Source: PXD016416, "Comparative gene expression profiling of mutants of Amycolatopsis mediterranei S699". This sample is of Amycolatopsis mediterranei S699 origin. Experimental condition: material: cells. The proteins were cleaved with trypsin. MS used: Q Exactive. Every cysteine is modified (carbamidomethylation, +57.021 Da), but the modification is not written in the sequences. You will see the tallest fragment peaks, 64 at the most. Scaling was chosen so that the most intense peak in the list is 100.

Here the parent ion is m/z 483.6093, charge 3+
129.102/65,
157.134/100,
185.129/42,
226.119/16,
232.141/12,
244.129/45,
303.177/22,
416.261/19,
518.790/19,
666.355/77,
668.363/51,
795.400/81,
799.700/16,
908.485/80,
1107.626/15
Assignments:
y2	232.141
y3	303.177
y4	416.261
y6	666.355
y7	795.400
y8	908.485
y9(2+)	518.790
y12(2+)	668.363
b2	185.129
a2	157.134
DK internal	244.129
Matches: {"IAIDKLESYLAGR": "near certain, 99%"}
Modified residues: none; Theoretical neutral mass: 1447.8035 Da; Intensity explained: 83%; Source protein: Glycine--tRNA ligase (glyQS, A0A9R0P2W5); Order not shown by the fragments: I3-D4, S8-Y9, G12-R13